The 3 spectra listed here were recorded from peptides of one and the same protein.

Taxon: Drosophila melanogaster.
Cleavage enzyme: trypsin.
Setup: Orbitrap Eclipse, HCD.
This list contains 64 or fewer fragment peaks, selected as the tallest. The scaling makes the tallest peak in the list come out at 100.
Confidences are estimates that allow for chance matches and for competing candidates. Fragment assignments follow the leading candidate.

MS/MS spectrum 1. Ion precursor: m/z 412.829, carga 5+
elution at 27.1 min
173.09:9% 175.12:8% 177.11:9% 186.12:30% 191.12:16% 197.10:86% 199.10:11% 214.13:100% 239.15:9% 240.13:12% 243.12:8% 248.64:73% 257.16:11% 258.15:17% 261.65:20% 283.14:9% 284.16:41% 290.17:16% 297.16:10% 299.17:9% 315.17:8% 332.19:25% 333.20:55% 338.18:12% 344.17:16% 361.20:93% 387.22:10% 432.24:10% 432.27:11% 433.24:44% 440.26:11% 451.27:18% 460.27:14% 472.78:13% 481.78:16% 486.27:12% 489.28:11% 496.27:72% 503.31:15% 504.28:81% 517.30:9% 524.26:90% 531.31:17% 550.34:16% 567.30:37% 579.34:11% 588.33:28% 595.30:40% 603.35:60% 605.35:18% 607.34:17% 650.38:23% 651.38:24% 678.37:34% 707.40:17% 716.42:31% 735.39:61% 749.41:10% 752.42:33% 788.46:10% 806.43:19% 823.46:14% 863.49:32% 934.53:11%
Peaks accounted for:
* 332.19 = y3
* 433.24 = y4
* 504.28 = y5
* 603.35 = y6
* 788.46 = y8
* 440.26 = y13³⁺
* 489.28 = y14³⁺
* 214.13 = b2
* 361.20 = b3
* 524.26 = b4
* 595.30 = b5
* 257.16 = y2-H2O
* 258.15 = y2-NH3
* 315.17 = y3-NH3
* 486.27 = y5-H2O
* 197.10 = b2-NH3
* 344.17 = b3-NH3
* 333.20 = a3
* 496.27 = a4
* 567.30 = a5
* 173.09 = internal AT
* 186.12 = internal GK
* 432.24 = internal AFGR
* 460.27 = internal FGRV
ID: GRFYAFGRVFAGKVATGQK
Probability correct: 99%

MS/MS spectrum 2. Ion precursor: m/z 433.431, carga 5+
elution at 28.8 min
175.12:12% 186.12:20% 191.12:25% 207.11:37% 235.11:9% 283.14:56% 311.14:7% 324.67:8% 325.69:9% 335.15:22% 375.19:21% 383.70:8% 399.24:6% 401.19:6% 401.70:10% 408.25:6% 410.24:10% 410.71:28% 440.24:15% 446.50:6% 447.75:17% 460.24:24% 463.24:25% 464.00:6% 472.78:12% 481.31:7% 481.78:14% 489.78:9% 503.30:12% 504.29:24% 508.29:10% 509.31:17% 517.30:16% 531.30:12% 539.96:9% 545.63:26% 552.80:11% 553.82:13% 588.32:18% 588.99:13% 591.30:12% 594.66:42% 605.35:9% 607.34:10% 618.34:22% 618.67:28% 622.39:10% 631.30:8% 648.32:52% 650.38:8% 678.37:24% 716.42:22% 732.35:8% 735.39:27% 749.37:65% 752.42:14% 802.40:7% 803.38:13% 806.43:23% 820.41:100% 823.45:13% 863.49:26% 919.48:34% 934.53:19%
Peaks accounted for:
* 175.12 = y1
* 335.15 = y2
* 463.24 = y3
* 591.30 = y4
* 648.32 = y5
* 324.67 = y5²⁺
* 749.37 = y6
* 375.19 = y6²⁺
* 820.41 = y7
* 410.71 = y7²⁺
* 919.48 = y8
* 460.24 = y8²⁺
* 552.80 = y10²⁺
* 588.32 = y11²⁺
* 545.63 = y15³⁺
* 594.66 = y16³⁺
* 618.34 = y17³⁺
* 311.14 = b2
* 631.30 = y5-NH3
* 732.35 = y6-NH3
* 802.40 = y7-H2O
* 803.38 = y7-NH3
* 401.70 = y7-H2O²⁺
* 283.14 = a2
* 186.12 = internal GK
* 207.11 = internal YA-CO
* 235.11 = internal YA
* 618.67 = y17³⁺ M+1
ID: FYAFGRVFAGKVATGQKC(cam)R
Probability correct: 99%

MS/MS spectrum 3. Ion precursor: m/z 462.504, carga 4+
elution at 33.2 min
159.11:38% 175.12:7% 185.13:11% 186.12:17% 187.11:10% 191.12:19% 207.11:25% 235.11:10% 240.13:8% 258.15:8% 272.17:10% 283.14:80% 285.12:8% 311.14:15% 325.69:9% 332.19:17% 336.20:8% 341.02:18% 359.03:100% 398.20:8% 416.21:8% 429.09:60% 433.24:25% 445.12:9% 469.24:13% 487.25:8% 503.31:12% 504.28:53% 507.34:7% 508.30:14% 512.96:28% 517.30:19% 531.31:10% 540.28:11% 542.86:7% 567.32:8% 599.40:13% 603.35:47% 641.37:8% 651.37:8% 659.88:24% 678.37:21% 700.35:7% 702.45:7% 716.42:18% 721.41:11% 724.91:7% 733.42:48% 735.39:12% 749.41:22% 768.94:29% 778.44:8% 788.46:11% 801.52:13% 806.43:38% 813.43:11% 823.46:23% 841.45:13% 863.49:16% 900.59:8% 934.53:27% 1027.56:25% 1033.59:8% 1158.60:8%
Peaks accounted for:
* 332.19 = y3
* 433.24 = y4
* 504.28 = y5
* 603.35 = y6
* 788.46 = y8
* 659.88 = y13²⁺
* 733.42 = y14²⁺
* 768.94 = y15²⁺
* 512.96 = y15³⁺
* 567.32 = y16³⁺
* 311.14 = b2
* 258.15 = y2-NH3
* 416.21 = y4-NH3
* 487.25 = y5-NH3
* 651.37 = y13-NH3²⁺
* 724.91 = y14-NH3²⁺
* 749.41 = b14-H2O²⁺
* 283.14 = a2
ID: FYAFGRVFAGKVATGQK
Probability correct: 99%

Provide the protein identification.
Eukaryotic translation elongation factor 2 (eEF2, P13060).

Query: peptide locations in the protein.
GRFYAFGRVFAGKVATGQK (394-412), FYAFGRVFAGKVATGQK (396-412), FYAFGRVFAGKVATGQKCR (396-414).

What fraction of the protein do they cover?
Coverage by residue: 21 of 844 (2%).